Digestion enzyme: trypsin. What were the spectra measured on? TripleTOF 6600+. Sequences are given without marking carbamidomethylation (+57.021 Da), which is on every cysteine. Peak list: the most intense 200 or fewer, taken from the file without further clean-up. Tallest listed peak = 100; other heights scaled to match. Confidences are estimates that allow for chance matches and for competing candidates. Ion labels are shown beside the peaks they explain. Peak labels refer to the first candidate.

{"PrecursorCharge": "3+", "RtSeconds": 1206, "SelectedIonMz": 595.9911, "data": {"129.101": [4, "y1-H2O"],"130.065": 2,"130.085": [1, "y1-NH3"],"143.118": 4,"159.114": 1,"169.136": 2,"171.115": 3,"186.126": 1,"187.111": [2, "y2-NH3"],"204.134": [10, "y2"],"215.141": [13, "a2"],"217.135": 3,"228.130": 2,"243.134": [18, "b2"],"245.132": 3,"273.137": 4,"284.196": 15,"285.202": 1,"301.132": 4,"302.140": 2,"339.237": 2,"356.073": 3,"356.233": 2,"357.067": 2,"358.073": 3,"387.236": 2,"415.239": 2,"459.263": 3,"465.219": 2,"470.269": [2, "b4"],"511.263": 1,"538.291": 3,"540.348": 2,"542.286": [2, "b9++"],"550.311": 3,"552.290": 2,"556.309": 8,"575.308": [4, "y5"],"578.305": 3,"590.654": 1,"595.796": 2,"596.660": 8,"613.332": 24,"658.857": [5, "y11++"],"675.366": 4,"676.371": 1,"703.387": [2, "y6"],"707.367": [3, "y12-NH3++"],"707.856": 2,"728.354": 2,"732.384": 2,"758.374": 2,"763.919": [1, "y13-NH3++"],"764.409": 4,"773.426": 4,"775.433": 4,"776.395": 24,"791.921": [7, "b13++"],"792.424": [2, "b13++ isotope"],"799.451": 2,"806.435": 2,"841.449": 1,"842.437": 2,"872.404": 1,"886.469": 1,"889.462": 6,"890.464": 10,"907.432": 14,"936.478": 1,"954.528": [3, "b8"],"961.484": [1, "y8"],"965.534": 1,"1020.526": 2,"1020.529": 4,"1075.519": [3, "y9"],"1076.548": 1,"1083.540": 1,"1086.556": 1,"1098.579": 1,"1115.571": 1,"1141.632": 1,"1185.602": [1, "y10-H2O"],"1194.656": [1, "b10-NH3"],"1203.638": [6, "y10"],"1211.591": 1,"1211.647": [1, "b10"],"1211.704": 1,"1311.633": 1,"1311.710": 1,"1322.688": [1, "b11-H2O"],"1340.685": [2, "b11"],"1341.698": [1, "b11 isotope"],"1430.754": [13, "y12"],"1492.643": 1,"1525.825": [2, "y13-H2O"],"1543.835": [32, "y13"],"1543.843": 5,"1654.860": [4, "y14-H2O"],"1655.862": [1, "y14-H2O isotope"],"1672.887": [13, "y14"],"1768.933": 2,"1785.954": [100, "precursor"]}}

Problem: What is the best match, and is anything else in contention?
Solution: LEINLKNEEKELEGK (0.99)
Probably mixed in: GILMYGPPGTGK, charge 2, m/z 595.82; its peaks: b3 284.196, b4 415.239, y6 556.309, b5 578.305, y7 613.332, y8 776.395, y9 907.432, y10 1020.526